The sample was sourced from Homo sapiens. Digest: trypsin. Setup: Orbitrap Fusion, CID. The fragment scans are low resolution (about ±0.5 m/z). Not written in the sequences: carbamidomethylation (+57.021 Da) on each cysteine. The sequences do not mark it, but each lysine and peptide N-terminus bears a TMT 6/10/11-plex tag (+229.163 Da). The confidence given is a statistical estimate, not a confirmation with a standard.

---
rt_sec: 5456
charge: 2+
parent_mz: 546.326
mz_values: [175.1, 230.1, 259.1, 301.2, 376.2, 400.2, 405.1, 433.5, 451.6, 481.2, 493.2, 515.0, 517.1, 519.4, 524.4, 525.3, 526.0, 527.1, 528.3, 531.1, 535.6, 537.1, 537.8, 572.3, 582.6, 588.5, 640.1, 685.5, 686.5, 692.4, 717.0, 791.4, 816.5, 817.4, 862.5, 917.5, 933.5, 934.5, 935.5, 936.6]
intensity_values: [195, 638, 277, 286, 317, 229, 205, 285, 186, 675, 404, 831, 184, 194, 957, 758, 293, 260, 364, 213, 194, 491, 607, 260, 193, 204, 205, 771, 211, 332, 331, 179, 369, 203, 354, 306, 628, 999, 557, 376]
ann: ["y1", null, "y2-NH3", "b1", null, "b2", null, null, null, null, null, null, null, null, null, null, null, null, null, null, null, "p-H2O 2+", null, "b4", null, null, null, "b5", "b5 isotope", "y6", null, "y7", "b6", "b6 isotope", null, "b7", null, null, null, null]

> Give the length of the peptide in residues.
Number of residues: 8.

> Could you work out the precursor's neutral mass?
1090.637 Da [(m/z − 1.00728) × 2].

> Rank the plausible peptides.
AVTAIMTR
Confidence: 0.99

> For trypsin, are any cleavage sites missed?
Missed cleavages: none.